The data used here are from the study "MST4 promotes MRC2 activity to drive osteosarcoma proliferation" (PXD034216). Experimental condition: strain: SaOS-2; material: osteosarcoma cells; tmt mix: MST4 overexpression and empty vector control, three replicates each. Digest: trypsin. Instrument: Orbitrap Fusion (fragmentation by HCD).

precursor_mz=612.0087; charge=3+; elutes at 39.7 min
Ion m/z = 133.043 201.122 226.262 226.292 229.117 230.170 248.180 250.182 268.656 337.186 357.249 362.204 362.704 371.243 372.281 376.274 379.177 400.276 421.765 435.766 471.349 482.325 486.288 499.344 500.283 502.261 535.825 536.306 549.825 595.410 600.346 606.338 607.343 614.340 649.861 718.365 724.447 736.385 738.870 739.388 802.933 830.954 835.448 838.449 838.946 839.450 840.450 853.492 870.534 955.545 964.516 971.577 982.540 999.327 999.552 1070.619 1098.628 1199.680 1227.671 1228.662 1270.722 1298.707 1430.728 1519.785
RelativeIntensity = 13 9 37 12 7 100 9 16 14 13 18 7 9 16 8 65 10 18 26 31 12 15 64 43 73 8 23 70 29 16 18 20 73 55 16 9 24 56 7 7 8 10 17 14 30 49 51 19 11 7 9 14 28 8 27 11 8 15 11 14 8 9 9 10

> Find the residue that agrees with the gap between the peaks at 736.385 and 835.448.
The gap comes to 99.063. The residue that fits is valine (V), residue mass 99.068.

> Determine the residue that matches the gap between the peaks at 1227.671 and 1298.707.
The residue mass of alanine (A) is 71.037, which matches the gap of 71.036.

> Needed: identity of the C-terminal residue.
K (lysine).

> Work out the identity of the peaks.
376.274 [y1]; 536.306 [y2]; 268.656 [y2^2]; 607.343 [y3]; 736.385 [y4]; 835.448 [y5]; 250.182 [b2^2]; 371.243 [b4^2]; 870.534 [b5]; 435.766 [b5^2]; 999.552 [b6]; 500.283 [b6^2]; 1098.628 [b7]; 549.825 [b7^2]; 1227.671 [b8]; 614.340 [b8^2]; 1298.707 [b9]; 649.861 [b9^2]; 718.365 [y4-H2O]; 482.325 [b2-NH3]; 595.410 [b3-NH3]; 724.447 [b4-NH3]; 853.492 [b5-NH3]; 982.540 [b6-NH3]; 971.577 [a6]; 1199.680 [a8]; 1270.722 [a9]; 606.338 [prec-NH3^3]; 201.122 [int EV-CO]; 229.117 [int EV]; 133.043 [imm(C(cam))]; 230.170 [intact tag]

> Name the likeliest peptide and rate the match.
[TMT6plex]-LRLEEEVEAC[Carbamidomethyl]K[TMT6plex] (prob. 99%)